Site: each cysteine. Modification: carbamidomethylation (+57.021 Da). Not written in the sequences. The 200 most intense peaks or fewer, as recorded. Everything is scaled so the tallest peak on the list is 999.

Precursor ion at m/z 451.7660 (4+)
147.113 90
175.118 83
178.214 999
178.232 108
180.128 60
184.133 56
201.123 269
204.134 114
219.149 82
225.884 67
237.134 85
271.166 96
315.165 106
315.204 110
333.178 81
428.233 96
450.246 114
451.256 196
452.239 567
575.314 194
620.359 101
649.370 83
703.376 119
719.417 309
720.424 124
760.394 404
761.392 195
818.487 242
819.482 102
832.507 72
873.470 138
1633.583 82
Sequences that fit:
- VNVHVLGVLLGQK[+114.0429]EGK (prob. 99%)
Modifications: a diglycine remnant of ubiquitin on K13; Elemental formula: C80H138N24O23; Calculated mass: 1803.0367 Da; Mass error: -1.0 ppm; Explained intensity: 45%; Bond coverage: 9 of 15; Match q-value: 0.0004; Protein's organism: Homo sapiens; Observed mass: 1803.035 Da
Peak labels:
147.113  y_1
204.134  y_2
237.134  internal-VH
315.165  y_3-H2O
333.178  y_3
428.233  y_7-H2O^2
450.246  internal-NVHV
575.314  y_4
703.376  y_5
719.417  b_7
720.424  b_7 13C
760.394  y_6
761.392  y_6 13C
818.487  b_8
819.482  b_8 13C
873.470  y_7

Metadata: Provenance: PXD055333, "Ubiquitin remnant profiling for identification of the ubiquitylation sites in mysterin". The sample material stems from Homo sapiens. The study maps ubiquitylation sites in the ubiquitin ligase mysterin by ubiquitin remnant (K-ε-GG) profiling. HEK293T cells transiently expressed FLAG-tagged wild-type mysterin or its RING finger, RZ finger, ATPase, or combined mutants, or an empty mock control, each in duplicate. Experimental condition: strain: HEK293T; material: cells; genotype: mysterin RING finger mutant (H4014N) overexpression; extract: K-ε-GG ubiquitin remnant peptide enrichment. Digestion enzyme: trypsin. These are HCD spectra acquired on Orbitrap Fusion Lumos.